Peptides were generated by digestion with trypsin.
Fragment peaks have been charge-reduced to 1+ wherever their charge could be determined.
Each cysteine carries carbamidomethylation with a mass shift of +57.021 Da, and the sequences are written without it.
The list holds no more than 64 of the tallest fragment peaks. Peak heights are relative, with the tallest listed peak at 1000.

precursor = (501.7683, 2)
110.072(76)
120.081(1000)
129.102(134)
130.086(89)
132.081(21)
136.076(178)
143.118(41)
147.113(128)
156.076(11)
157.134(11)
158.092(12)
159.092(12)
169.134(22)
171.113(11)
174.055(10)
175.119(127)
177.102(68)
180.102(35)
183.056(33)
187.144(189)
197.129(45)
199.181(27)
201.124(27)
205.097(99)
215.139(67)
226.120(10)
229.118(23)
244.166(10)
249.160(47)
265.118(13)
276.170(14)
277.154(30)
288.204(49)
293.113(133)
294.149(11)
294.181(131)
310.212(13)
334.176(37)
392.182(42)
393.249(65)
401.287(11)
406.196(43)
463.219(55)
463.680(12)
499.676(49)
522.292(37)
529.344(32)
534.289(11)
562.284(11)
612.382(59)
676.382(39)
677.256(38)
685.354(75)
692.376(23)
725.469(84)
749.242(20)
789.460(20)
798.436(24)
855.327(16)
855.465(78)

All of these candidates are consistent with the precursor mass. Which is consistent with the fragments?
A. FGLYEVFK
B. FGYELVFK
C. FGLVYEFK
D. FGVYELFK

FGLYEVFK, option A. Compare the matched b and y ions: 8 for A, 6 for B, 6 for C and 5 for D.

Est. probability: 99%
Peak identities:
y(1) 147.113
y(2) 294.181
y(3) 393.249
y(4) 522.292
y(5) 685.354
y(6) 798.436
y(7) 855.465
b(2) 205.097
y(1)-H2O 129.102
y(1)-NH3 130.086
y(2)-H2O 276.170
y(2)-NH3 277.154
y(5)-H2O^2+ 334.176
a(2) 177.102
int(GL-CO) 143.118
int(GL) 171.113
int(EV-CO) 201.124
int(EV) 229.118
int(YE-CO) 265.118
int(YE) 293.113
int(YEV) 392.182
int(LYE) 406.196
int(GLYE) 463.219
imm. F 120.081
imm. Y 136.076